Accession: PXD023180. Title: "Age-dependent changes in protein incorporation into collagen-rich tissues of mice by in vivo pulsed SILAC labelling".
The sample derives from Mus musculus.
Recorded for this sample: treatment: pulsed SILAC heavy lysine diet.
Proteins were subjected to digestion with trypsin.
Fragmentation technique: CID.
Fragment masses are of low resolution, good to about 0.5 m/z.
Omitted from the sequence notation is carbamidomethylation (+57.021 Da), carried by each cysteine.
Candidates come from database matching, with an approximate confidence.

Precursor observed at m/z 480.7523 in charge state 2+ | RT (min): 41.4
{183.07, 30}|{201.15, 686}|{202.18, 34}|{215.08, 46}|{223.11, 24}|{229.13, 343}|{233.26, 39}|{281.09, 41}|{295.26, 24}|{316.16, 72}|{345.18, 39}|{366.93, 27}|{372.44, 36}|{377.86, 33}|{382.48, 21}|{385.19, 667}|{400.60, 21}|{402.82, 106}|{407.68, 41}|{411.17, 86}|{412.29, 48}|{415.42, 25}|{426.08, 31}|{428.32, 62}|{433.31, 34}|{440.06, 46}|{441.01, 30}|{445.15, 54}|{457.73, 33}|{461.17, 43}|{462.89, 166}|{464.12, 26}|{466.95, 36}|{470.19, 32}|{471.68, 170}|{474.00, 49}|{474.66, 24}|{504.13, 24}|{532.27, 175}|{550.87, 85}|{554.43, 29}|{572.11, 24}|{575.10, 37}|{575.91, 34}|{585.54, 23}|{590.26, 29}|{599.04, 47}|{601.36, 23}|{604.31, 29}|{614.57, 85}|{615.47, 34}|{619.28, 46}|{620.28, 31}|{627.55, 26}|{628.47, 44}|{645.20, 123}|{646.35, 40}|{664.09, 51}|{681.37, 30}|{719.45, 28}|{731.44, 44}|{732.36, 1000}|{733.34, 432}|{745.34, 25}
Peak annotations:
- 445.15: y3 +EYK(+6)
- 532.27: y4 +S
- 732.36: y6 +SL
- 229.13: b2 +DI
- 411.17: b4-H2O
- 201.15: a2
- 645.20: b6 or y5
- 471.68: precursor-H2O++
- 733.34: y6 13C
Proposed peptide: DISLSEYK(+6)
Assignment confidence: 0.95
Mods: a heavy SILAC label on K8
Calculated mass: 959.4907 Da
Intensity explained: 52%
Protein match: Peroxiredoxin-1 (Prdx1, P35700)
Species: Mus musculus
Precursor neutral mass: 959.490 Da